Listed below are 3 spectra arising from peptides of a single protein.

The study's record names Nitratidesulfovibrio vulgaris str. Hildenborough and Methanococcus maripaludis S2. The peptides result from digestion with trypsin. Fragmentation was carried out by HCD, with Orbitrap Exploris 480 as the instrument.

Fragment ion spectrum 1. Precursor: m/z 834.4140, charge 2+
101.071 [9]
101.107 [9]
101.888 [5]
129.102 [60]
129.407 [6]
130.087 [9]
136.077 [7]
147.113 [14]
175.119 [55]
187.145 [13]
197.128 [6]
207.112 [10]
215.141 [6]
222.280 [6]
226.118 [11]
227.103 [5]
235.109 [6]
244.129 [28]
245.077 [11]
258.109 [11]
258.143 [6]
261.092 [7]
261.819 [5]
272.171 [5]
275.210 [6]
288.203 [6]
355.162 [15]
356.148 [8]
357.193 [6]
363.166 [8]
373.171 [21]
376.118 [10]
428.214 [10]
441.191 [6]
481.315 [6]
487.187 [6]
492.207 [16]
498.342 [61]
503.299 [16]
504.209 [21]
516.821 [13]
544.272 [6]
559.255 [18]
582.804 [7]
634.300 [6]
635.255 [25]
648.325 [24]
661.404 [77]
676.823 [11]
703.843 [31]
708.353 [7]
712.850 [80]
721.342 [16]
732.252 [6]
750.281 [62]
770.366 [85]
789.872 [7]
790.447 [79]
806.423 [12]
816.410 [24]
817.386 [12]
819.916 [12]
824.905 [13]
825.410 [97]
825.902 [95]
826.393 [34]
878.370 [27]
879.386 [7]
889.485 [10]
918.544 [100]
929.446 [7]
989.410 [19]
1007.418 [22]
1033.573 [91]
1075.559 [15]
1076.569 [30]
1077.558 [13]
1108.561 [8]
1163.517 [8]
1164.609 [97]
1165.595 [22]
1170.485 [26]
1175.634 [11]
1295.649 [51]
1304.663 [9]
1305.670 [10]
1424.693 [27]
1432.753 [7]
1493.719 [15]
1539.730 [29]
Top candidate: KDEMMDKEYPIIR
Probability: 99%
Runners-up: -
Matched peaks:
101.107: a1
136.077: immonium Y
175.119: y1
226.118: b2-H2O
227.103: b2-NH3
244.129: b2
245.077: DE internal
258.143: KE internal
261.092: EM internal
288.203: y2
355.162: b3-H2O
356.148: b3-NH3
373.171: b3
376.118: DEM internal
481.315: y4-NH3
487.187: b4-NH3
498.342: y4
504.209: b4
582.804: y9^2
635.255: b5
648.325: y10^2
661.404: y5
703.843: y11-H2O^2
712.850: y11^2
750.281: b6
770.366: y12^2
790.447: y6
825.410: parent-H2O^2
825.902: parent-NH3^2
878.370: b7
918.544: y7
989.410: b8-H2O
1007.418: b8
1033.573: y8
1164.609: y9
1170.485: b9
1295.649: y10
1424.693: y11
1493.719: b12
1539.730: y12

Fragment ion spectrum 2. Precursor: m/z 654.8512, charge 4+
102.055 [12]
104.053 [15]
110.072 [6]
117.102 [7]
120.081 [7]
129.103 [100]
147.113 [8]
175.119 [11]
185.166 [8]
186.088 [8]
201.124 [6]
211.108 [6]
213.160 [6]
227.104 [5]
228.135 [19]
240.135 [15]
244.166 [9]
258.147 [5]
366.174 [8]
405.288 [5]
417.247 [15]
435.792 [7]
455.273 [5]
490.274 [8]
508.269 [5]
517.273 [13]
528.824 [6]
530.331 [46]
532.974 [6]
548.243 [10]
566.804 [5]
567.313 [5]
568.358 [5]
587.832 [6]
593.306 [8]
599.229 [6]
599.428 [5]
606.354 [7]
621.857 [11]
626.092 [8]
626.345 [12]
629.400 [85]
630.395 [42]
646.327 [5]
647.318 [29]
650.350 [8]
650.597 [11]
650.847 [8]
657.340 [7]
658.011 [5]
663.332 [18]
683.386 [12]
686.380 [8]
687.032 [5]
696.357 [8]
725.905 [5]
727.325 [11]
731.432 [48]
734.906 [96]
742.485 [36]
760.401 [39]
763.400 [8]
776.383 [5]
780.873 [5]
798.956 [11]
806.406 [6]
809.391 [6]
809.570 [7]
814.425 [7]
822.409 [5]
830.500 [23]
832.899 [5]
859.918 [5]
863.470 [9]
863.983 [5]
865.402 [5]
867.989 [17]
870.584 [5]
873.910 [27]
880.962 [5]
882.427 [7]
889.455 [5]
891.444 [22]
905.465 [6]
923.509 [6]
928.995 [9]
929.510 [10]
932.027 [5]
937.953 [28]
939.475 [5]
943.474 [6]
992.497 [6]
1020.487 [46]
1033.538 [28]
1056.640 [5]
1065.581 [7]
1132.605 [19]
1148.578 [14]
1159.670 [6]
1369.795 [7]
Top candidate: DRFEVLMEKPEGEGEKIVILER
Probability: 99%
Runners-up: -
Matched peaks:
102.055: immonium E
104.053: immonium M
120.081: immonium F
175.119: y1
185.166: VL-CO internal
213.160: VL internal
227.104: PE internal
240.135: EK-H2O internal
258.147: EK internal
417.247: y3
435.792: y7^2
490.274: y13^3
528.824: y9^2
530.331: y4
532.974: y14^3
548.243: b4
599.229: PEGEGE internal
621.857: y11^2
626.092: y21^4
626.345: y21^4 isotope
629.400: y5
647.318: b5
650.350: parent-H2O^4
650.597: parent-NH3^4
650.847: parent-NH3^4 isotope
663.332: b17^3
686.380: y12^2
696.357: b18^3
725.905: y13-H2O^2
734.906: y13^2
742.485: y6
760.401: b6
780.873: b13^2
798.956: y14^2
809.391: b14^2
863.470: y15^2
865.402: b15-NH3^2
870.584: y7
873.910: b15^2
891.444: b7
928.995: y16^2
937.953: b16^2
1020.487: b8
1056.640: y9
1148.578: b9
Further peaks fit a co-eluting peptide: VQVEHPITEVVTGVDIVK [z=3] - y1 147.113, b2 228.135, b5 593.306, y7 731.432, y8 830.500, b9 1033.538, b10 1132.605, y13 1369.795

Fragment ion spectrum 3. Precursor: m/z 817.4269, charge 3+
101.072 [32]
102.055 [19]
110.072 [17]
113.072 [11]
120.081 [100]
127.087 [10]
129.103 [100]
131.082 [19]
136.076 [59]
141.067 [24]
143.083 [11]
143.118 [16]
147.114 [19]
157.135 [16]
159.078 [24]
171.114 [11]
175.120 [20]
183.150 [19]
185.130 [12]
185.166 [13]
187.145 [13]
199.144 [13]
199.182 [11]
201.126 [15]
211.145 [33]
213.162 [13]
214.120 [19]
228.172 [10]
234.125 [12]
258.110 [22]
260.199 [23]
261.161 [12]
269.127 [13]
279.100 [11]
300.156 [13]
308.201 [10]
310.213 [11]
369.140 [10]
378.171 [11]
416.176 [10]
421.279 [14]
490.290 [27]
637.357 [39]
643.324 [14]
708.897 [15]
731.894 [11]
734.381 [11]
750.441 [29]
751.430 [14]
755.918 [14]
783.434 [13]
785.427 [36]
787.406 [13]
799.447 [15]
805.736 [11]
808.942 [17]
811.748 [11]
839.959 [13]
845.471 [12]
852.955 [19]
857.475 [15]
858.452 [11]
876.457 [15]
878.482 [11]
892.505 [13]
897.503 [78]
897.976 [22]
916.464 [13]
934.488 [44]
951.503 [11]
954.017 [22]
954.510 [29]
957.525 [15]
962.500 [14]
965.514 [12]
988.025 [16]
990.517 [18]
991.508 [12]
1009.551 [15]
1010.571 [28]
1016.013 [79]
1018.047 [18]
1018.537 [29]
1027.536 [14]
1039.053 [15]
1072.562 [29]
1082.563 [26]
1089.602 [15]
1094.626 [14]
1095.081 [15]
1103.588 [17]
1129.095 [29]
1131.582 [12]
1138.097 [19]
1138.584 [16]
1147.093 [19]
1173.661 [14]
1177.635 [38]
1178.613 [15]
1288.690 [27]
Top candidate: GTQEQIDYVKDYIFLFTELK
Probability: 95%
Runners-up: -
Matched peaks:
101.072: immonium Q
102.055: immonium E
120.081: immonium F
129.103: y1-H2O
131.082: a2
136.076: immonium Y
141.067: b2-H2O
147.114: y1
159.078: b2
260.199: y2
269.127: b3-H2O
416.176: b4
490.290: y4
637.357: y5
708.897: y11^2
750.441: y6
811.748: parent-NH3^3
839.959: y13^2
897.503: y7
954.017: y15^2
1018.047: y16^2
1082.563: y17^2
1138.097: y18-NH3^2
1173.661: y9
1288.690: y10

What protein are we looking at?
Uncharacterized protein (MMP0422, Q6M049, Methanococcus maripaludis).

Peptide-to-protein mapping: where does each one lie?
KDEMMDKEYPIIR (50-62), GTQEQIDYVKDYIFLFTELK (63-82), DRFEVLMEKPEGEGEKIVILER (123-144).

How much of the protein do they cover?
55 out of 150 residues (37%).